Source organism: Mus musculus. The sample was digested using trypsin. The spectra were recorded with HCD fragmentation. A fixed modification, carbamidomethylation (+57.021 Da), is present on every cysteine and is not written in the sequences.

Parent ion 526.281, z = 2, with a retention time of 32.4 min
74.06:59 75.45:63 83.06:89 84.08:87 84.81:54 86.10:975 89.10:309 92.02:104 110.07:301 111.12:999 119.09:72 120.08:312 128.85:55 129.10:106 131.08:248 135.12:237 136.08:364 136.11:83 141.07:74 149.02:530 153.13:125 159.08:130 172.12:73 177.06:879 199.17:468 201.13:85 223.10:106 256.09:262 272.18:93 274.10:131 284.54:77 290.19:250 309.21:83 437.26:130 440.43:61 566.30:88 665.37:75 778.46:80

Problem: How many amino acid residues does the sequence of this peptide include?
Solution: 9 residues in total.

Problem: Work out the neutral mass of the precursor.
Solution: With 1.00728 as the proton mass, (m/z − 1.00728) × 2 = 1050.547 Da.

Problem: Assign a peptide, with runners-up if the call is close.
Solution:
1. ASDLVEFHK(+6) (99%)

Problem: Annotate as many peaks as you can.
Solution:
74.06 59 n/a
75.45 63 n/a
83.06 89 n/a
84.08 87 n/a
84.81 54 n/a
86.10 975 immonium L/I
89.10 309 n/a
92.02 104 n/a
110.07 301 immonium H
111.12 999 n/a
119.09 72 n/a
120.08 312 immonium F
128.85 55 n/a
129.10 106 n/a
131.08 248 a2
135.12 237 y1-H2O
136.08 364 n/a
136.11 83 y1-NH3
141.07 74 b2-H2O
149.02 530 n/a
153.13 125 y1
159.08 130 b2
172.12 73 n/a
177.06 879 n/a
199.17 468 n/a
201.13 85 n/a
223.10 106 n/a
256.09 262 b3-H2O
272.18 93 y2-H2O
274.10 131 b3
284.54 77 n/a
290.19 250 y2
309.21 83 n/a
437.26 130 y3
440.43 61 n/a
566.30 88 y4
665.37 75 y5
778.46 80 y6

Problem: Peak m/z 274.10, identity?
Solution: The ion observed at m/z 274.10 is b3. It represents the first 3 residues (ASD), charge 1+.

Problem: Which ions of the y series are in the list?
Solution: y1, y2, y3, y4, y5 and y6.

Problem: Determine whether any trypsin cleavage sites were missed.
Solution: No.

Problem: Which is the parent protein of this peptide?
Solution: Ectonucleotide pyrophosphatase/phosphodiesterase family member 7 (Enpp7, Q3TIW9), residues 253 to 261.